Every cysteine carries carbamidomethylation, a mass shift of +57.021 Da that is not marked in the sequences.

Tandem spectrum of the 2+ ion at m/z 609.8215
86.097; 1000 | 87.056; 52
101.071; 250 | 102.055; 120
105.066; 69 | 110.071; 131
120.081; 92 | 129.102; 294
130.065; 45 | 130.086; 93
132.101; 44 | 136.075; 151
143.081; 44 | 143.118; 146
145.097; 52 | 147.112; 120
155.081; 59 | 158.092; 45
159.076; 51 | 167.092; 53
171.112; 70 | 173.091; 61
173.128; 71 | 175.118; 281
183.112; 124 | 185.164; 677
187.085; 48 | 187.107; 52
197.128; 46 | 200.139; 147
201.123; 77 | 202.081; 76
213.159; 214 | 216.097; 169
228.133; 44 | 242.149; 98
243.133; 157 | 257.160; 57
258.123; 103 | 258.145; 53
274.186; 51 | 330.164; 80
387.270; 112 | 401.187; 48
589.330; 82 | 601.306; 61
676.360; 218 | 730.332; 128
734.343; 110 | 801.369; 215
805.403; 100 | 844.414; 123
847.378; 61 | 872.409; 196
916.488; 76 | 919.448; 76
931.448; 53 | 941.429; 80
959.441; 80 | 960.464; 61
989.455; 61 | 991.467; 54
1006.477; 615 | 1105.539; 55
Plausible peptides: {"IVSNESSDIVR": "99%"}
Calculated mass: 1217.6252 Da
Matched intensity: 48%
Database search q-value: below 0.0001
Measured neutral mass: 1217.628 Da
Residues the ladder does not order: S7-D8
Fragment ions: 86.097 (immonium L/I), 185.164 (a2), 1006.477 (y9), 175.118 (y1), 676.360 (y6), 213.159 (b2), 102.055 (immonium E), 387.270 (y3), 805.403 (y7), 589.330 (y5), 202.081 (internal-SN), 919.448 (y8), 601.306 (precursor-17^2), 989.455 (y9-17), 257.160 (y2-17), 1105.539 (y10), 87.056 (immonium N), 187.107 (internal-VS), 274.186 (y2), 158.092 (y1-17)

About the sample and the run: Derived from Phaeodactylum tricornutum. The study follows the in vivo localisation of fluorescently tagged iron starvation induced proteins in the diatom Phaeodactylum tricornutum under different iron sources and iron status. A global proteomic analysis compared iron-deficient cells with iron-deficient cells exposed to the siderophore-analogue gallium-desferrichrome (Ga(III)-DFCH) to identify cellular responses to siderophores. Experimental condition: material: cells. The proteins had been digested by trypsin. Measured on Q Exactive Plus.